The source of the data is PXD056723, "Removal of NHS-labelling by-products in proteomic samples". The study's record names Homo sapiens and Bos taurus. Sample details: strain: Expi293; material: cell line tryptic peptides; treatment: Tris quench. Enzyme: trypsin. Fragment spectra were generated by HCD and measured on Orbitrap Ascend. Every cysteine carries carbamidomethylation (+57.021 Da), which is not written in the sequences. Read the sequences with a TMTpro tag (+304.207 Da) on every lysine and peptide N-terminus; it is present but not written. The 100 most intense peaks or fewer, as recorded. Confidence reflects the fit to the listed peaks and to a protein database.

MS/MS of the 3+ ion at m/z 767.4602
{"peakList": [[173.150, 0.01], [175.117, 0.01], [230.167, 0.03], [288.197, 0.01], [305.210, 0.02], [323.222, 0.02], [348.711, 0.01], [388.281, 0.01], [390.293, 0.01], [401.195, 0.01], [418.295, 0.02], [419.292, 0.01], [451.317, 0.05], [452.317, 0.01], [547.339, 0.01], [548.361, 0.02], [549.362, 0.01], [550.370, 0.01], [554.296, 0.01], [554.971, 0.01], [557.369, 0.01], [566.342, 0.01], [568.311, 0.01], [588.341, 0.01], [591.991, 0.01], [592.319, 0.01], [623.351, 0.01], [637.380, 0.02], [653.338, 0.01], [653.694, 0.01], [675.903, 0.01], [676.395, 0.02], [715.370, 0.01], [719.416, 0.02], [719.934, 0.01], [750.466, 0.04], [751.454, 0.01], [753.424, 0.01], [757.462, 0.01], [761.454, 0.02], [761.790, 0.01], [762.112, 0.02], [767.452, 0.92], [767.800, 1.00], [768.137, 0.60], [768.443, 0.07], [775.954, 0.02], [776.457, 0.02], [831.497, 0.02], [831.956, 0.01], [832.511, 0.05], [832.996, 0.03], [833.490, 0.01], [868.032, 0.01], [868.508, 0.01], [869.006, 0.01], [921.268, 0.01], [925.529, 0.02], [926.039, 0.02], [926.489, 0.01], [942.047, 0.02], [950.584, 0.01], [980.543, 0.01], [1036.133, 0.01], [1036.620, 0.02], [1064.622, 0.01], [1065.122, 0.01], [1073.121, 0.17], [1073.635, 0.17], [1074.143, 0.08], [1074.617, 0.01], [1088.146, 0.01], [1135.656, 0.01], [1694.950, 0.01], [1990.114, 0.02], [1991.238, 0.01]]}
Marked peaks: y_1+ +K (451.32), y_2+ +D (566.34), y_3+ +A (637.38), y_4+ +L (750.47), y_6+ +SI (950.58), y_11++ (942.05), b_1+ +L (418.30), b_2+ +E (547.34), b_3+ +E (676.40), b_6++ +LKE (675.90), b_7++ +S (719.42), b_8++ +I (775.95), b_9++ +L (832.51), b_10++ +A (868.03), b_11++ +D (925.53), y_10-H2O++ (868.51), parent-H2O+++ (761.45), cleaved tag (305.21), y_1+ 13C (452.32), parent-H2O+++ 13C (761.79), b_8++ 13C (776.46), y_10-H2O++ 13C (869.01)
Rank 1: LEELKESILADK - 99%
Modified residues: only the fixed ones
Chemical formula: C85[13C]21H181N17[15N]6O31
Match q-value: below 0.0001
Protein: 26S proteasome non-ATPase regulatory subunit 10 (PSMD10, O75832)
Residues: 19-30
Species: Homo sapiens
Order not shown by the fragments: L4-E6